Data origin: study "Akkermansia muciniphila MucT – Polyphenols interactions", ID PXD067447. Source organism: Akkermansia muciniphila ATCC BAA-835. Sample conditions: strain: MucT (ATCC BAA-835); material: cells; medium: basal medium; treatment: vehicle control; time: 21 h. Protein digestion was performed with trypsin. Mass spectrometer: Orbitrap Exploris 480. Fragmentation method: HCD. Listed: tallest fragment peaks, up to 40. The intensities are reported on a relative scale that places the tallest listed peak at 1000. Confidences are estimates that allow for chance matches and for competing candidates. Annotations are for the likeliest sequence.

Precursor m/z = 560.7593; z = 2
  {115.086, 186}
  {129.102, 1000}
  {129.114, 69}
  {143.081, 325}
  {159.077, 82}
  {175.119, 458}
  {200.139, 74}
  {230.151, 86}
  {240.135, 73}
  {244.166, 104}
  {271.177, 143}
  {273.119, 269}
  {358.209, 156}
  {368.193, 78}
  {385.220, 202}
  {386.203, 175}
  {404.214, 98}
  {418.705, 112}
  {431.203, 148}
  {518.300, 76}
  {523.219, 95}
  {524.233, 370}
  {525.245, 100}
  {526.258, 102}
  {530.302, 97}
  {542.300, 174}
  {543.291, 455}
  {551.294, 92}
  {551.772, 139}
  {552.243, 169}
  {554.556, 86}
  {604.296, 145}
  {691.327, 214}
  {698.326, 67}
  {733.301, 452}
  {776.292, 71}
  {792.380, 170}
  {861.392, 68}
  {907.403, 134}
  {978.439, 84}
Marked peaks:
mz,ion
115.086,a2
143.081,b2
386.203,y3-H2O
404.214,y3
525.245,y10²⁺
552.243,p-NH3²⁺
604.296,y5
691.327,y6
792.380,y7
907.403,y8
978.439,y9
What it could be: {"AAADTSAEKEQ": "confident, 99%"}
PTMs: none
Precursor mass error: -0.3 ppm
Share of listed intensity explained: 25%
Cleavages seen: 7 of 10
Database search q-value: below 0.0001
Protein's organism: Akkermansia muciniphila
Measured neutral mass: 1119.504 Da